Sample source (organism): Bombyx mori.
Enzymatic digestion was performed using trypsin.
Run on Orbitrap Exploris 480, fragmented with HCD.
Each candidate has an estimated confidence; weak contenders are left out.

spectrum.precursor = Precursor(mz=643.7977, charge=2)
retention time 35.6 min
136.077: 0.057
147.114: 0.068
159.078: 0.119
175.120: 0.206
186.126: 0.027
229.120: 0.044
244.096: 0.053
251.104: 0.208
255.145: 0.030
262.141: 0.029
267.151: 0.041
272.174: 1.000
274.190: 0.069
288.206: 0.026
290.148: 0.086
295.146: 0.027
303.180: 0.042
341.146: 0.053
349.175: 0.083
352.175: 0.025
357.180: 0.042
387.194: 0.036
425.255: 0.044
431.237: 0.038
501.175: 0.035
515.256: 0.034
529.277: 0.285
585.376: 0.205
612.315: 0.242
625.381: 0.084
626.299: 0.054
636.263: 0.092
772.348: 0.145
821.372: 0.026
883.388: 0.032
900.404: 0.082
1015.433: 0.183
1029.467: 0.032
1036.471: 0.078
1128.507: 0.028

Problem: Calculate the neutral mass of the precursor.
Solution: First m/z − 1.00728, then × 2: 1285.581 Da.

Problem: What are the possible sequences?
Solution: SAIDQC(cam)PQDPR [99%]

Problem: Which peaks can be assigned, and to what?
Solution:
- y2, 272.174
- y5, 612.315
- y1, 175.120
- b9, 1015.433
- y6, 772.348
- b2, 159.078
- b8, 900.404
- internal DQ, 244.096
- internal PQD, 341.146
- internal ID, 229.120
- internal IDQ, 357.180
- b4, 387.194
- b5, 515.256
- y7-NH3, 883.388
- y2-NH3, 255.145
- y9, 1128.507

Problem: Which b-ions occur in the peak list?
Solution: b2, b4, b5, b8 and b9.

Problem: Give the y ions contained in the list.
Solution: y1, y2, y5, y6 and y9.

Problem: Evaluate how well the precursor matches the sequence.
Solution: That is an error of +6.8 ppm, since the calculated m/z is 643.7933.